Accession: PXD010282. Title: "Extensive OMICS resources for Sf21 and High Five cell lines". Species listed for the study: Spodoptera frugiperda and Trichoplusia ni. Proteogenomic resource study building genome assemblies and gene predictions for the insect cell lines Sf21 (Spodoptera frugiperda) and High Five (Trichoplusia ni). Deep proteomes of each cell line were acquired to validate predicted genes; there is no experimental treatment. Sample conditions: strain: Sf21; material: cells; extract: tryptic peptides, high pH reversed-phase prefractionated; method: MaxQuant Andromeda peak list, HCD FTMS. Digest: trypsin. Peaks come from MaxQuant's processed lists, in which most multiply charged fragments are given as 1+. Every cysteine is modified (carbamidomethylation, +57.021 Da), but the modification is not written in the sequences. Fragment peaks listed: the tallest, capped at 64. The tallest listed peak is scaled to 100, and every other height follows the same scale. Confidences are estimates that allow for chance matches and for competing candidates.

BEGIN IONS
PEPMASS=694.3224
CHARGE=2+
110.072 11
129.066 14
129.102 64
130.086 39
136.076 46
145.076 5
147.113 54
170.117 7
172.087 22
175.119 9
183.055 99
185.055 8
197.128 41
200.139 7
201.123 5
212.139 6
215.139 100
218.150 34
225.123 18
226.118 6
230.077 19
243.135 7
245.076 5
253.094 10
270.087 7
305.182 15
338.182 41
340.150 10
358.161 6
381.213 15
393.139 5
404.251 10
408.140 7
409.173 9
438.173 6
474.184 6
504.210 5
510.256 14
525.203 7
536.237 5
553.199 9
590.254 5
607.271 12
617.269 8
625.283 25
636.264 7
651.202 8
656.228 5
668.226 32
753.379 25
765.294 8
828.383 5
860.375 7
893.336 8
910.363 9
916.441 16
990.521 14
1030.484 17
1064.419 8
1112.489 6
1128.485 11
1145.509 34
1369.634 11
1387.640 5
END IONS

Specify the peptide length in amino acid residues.
Its length is 11 residues.

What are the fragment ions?
215.14: a2
129.10: y1-H2O
147.11: y1
136.08: Imm-Y
130.09: y1-NH3
218.15: y2
1145.51: y9
753.38: y6
625.28: y5
230.08: DN internal
225.12: b2-H2O
1030.48: y8
916.44: y7
381.21: y3
510.26: y4
607.27: y5-H2O
1128.49: y9-NH3
340.15: b3-H2O
200.14: y2-H2O
860.38: b7-H2O
243.14: b2
408.14: DEY internal
358.16: b3
245.08: DE internal
536.24: YKDE internal
393.14: DNY internal
1387.64: precursor
201.12: y2-NH3

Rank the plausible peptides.
EIDNYKDEYAK
Conf.: 0.99

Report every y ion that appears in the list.
y1, y2, y3, y4, y5, y6, y7, y8 and y9.

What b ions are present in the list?
b2 and b3.

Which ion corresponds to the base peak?
m/z 215.139: a2, the first 2 residues (EI), charge 1+, minus CO.

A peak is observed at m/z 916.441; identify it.
That peak, m/z 916.441, is y7: the last 7 residues (YKDEYAK), charge 1+.